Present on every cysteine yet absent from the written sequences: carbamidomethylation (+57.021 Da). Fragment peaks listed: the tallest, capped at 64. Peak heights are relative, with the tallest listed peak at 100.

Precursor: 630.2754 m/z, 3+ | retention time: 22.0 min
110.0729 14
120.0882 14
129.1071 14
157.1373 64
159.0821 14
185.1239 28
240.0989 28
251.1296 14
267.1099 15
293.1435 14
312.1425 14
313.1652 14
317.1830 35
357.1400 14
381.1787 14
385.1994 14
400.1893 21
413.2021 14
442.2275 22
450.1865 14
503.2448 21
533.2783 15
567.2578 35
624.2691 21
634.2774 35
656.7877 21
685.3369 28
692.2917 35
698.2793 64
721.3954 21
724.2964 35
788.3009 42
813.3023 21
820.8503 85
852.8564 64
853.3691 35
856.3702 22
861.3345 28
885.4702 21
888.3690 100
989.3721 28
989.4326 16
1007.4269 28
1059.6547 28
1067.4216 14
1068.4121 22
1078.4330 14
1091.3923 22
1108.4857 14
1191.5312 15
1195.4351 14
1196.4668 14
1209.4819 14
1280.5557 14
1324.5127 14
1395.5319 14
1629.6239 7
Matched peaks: 317.1830: y3-CH4SO, 381.1787: y3, 442.2275: b4, 503.2448: y5-CH4SO, 624.2691: prec-H2O+++, 692.2917: y12-CH4SO++, 698.2793: y6, 724.2964: y12++, 813.3023: y7, 852.8564: y14++, 888.3690: y15++, 1091.3923: y9, 1191.5312: b10
Potential peptides: {"LAEQAERYDDMADSM[Oxidation]K": "highly likely, 90%"}
PTMs: oxidation on M15; Calculated monoisotopic mass: 1887.7979 Da; Residues the ladder does not order: E3-Q4, A5-R7, Y8-D9, M11-D13, S14-K16

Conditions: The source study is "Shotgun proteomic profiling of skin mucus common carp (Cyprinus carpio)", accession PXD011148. The sample was obtained from Cyprinus carpio. Conditions of this sample: material: skin mucus; treatment: Ichthyophthirius multifiliis exposure by cohabitation; time: 1 day post-exposure; group: exposed 1 day. Proteolysis was carried out with trypsin. The instrument in this experiment was TripleTOF 5600.